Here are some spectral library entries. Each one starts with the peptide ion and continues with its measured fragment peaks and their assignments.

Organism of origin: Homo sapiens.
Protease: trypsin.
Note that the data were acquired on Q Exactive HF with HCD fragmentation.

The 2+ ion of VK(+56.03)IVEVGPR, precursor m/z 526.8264
84.08 20
85.49 3
85.50 2
86.10 16 L/I immonium
88.04 2
112.09 1 R-NH3 immonium
117.10 4
129.10 3
140.11 61
157.13 4
175.12 7 y1
183.15 2
185.13 3
192.10 3
213.12 8
216.94 4
229.16 12
239.18 2
255.15 3 y2-NH3
256.20 2 a2
267.17 10 b2-NH3
270.22 10 internal-K(+56.03)I-CO
272.17 3 y2
281.19 2
284.20 49 b2
298.21 15 internal-K(+56.03)I
303.22 2
303.27 2
307.13 7
312.17 5 y3-NH3
329.19 11 y3
335.12 2
359.20 2
397.28 12 b3
411.24 2 y4-NH3
428.26 13 y4
429.26 2
453.25 1
467.26 3
467.60 2
467.93 2
472.93 2
477.30 6 y8²⁺
485.59 2
490.25 3
491.27 2
494.80 4
505.27 4
505.60 4
505.94 5
511.27 6
511.61 4
511.94 3
520.28 2
520.61 2
557.31 15 y5
605.28 3
656.37 57 y6
658.35 2
720.30 7
769.46 100 y7
769.62 2
770.61 2
953.58 8 y8
Estimated confidence: fairly confident, 90%

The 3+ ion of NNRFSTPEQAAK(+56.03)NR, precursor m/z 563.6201
120.08 7 F immonium
129.10 5
140.11 29
143.08 5 internal-AA
169.13 13
175.12 30 y1
197.13 9
199.11 19 internal-TP
226.12 4
227.10 32 internal-PE
244.13 8
256.17 5 internal-AK(+56.03)
271.18 4
272.13 7 y2-NH3
272.66 5 y4²⁺
289.16 16 y2
355.16 25 internal-PEQ
363.21 19
385.19 10 b3
391.19 5
400.19 8 b7-H2O²⁺
409.20 5 b7²⁺
455.72 5
467.74 6
473.29 29 y3
476.25 6 y8-H2O²⁺
476.75 12 y8-NH3²⁺
476.82 5
477.77 38
485.26 23 y8²⁺
500.25 5
532.26 7 b4
544.32 76 y4
547.32 5
554.30 6
570.29 4
573.27 4 b10²⁺
574.29 6
574.54 5
601.29 6 b5-H2O
615.36 100 y5
619.30 15 b5
659.35 16
676.32 21
690.34 5
692.35 30 a6
702.33 26 b6-H2O
720.34 87 b6
725.40 5
726.39 24 y6-NH3
742.42 5
743.42 69 y6
758.41 26
827.42 4
837.42 9
854.45 11 y7-H2O
855.43 8 y7-NH3
857.48 8
872.46 22 y7
918.45 11 a8
946.44 34 b8
954.53 10
969.52 18 y8
1074.49 4 b9
Estimated confidence: fairly confident, 90%